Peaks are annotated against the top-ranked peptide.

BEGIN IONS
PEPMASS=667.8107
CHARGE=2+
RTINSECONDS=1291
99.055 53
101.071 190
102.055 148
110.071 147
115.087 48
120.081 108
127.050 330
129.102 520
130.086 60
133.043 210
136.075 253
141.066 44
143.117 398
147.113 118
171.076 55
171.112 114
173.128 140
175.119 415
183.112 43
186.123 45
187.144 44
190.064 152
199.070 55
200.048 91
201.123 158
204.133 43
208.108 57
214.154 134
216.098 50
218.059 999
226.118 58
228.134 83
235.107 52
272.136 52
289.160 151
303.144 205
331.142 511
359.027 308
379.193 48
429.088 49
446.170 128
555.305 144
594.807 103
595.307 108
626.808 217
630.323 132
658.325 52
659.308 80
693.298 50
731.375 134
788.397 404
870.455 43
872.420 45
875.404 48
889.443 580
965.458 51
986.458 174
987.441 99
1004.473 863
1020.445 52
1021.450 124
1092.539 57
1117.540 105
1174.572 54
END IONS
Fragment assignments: {"a1": 133.043, "GI-CO internal": 143.117, "GI internal": 171.112, "y1": 175.119, "a2": 190.064, "b2-H2O": 200.048, "TN internal": 216.098, "b2": 218.059, "NI internal": 228.134, "y2-NH3": 272.136, "y2": 289.160, "a3": 303.144, "b3": 331.142, "b4": 446.170, "y5": 630.323, "y6": 731.375, "y7": 788.397, "y8-NH3": 872.420, "y8": 889.443, "y9-H2O": 986.458, "y9-NH3": 987.441, "y9": 1004.473, "y10": 1117.540, "y11": 1174.572}
Ranked matches: {"C(cam)GIDTGTNNINR": "firm, 99%"}
Mods: carbamidomethylation on C1
Elemental formula: C51H87N19O21S
Calculated mass: 1333.6045 Da
Precursor error: +1.8 ppm
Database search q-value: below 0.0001

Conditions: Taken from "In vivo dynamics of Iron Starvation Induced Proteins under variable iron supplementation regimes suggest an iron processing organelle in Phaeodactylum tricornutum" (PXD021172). Sample origin: Phaeodactylum tricornutum. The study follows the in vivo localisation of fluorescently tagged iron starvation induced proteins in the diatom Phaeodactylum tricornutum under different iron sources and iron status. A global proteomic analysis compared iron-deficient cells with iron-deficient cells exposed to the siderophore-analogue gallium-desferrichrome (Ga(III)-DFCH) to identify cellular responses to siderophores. Sample conditions: material: cells. The sample was digested using trypsin. The measurements were made on Q Exactive Plus.